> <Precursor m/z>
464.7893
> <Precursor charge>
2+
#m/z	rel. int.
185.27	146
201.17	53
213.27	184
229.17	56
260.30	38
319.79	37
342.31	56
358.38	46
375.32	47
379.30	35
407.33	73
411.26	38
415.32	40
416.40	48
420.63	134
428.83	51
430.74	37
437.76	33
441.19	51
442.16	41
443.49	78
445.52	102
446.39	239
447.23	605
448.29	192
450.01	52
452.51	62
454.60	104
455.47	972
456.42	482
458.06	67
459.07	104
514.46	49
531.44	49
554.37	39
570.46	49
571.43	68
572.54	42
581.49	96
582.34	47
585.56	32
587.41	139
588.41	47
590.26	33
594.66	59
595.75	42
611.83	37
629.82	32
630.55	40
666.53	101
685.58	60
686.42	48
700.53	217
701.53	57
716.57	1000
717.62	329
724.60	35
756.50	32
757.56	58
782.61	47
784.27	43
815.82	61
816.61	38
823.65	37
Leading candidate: IVEVLVEK
Confidence: 0.60
Assigned peaks:
| m/z | ion |
|---|---|
| 185.27 | a2 |
| 213.27 | b2 |
| 342.31 | b3 |
| 375.32 | y3 |
| 455.47 | precursor-H2O++ |
| 554.37 | b5 |
| 570.46 | y5-NH3 |
| 587.41 | y5 |
| 588.41 | y5 isotope |
| 716.57 | y6 |
| 717.62 | y6 isotope |
| 782.61 | b7 |

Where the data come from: Organism of origin: Selaginella moellendorffii. The sample: run type: fraction series; material: green tissue; extract: native protein extract, size exclusion chromatography; fraction: SEC fraction 03. Digestion: trypsin. Which instrument? Orbitrap Fusion Lumos. The fragment scans are low resolution (about ±0.5 m/z).